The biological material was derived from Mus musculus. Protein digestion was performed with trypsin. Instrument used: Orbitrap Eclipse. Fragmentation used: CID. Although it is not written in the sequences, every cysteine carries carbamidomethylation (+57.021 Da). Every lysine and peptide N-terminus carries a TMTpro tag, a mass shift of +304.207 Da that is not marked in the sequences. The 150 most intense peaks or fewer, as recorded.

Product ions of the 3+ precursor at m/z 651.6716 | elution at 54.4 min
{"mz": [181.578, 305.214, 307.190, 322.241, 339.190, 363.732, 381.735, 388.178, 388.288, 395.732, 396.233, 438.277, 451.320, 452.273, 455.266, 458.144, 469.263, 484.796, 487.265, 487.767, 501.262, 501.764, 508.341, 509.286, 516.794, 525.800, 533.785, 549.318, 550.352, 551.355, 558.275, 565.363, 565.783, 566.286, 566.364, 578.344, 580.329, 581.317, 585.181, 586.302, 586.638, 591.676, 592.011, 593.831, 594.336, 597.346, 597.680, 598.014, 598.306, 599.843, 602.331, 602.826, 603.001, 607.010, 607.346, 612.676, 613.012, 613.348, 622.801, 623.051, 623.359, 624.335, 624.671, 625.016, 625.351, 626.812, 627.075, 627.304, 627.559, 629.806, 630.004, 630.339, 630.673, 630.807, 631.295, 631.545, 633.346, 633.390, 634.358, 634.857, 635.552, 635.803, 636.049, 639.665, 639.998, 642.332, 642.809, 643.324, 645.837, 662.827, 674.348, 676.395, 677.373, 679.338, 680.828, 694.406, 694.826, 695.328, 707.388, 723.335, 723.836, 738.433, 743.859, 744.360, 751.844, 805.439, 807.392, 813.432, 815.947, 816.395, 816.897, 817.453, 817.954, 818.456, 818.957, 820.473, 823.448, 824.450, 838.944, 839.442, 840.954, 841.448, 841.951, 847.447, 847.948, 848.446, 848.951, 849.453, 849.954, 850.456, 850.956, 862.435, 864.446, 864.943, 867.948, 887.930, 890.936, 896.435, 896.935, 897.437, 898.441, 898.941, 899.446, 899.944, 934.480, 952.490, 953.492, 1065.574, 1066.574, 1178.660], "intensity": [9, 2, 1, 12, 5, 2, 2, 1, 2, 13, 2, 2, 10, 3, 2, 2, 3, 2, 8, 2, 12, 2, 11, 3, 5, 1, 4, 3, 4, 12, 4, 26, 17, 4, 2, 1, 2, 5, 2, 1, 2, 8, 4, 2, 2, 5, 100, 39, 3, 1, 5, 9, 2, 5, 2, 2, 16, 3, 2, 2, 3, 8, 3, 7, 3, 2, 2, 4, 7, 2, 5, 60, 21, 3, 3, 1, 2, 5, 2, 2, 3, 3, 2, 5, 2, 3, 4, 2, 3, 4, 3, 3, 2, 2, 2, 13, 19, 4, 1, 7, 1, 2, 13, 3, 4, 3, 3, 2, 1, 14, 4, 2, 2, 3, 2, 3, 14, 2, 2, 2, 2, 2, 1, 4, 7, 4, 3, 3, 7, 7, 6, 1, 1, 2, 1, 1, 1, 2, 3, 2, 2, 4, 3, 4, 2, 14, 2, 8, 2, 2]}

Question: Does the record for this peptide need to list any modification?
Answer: Yes, namely oxidation on M2 and phosphorylation on S3.

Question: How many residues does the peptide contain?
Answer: The peptide has 11 residues.

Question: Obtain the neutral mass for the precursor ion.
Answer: 1951.993 Da, from (m/z − 1.00728) × 3.

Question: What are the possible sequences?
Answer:
1. RM[+15.9949]S[+79.9663]LIEEEGGK, almost certain, 99%

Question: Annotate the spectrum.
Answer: 305.214 whole tag; 339.190 b3-H3PO4++; 388.178 b3++; 395.732 b4-H3PO4++; 396.233 b4-H3PO4++ 13C; 451.320 y1; 452.273 b5-H3PO4++; 501.262 b5++; 501.764 b5++ 13C; 508.341 y2; 516.794 b6-H3PO4++; 565.363 y3; 565.783 b6++; 566.286 b6++ 13C; 566.364 y3 13C; 581.317 b7-H3PO4++; 630.339 p-CH4SO+++; 630.673 p-CH4SO+++ 13C; 645.837 b8-H3PO4++; 674.348 b9-H3PO4++; 676.395 y4-H2O; 677.373 b3-H3PO4; 694.406 y4; 694.826 b8++; 695.328 b8++ 13C; 723.335 b9++; 723.836 b9++ 13C; 751.844 b10++; 805.439 y5-H2O; 823.448 y5; 824.450 y5 13C; 934.480 y6-H2O; 952.490 y6; 953.492 y6 13C; 1065.574 y7; 1066.574 y7 13C; 1178.660 y8

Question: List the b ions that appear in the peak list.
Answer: b3, b5, b6, b8, b9 and b10.

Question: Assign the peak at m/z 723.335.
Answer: It is b9++ at m/z 723.335: the first 9 residues (RMSLIEEEG), charge 2+.

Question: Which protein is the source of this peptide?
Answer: Glycogen phosphorylase, liver form (Pygl, Q9ET01), residues 428 to 438.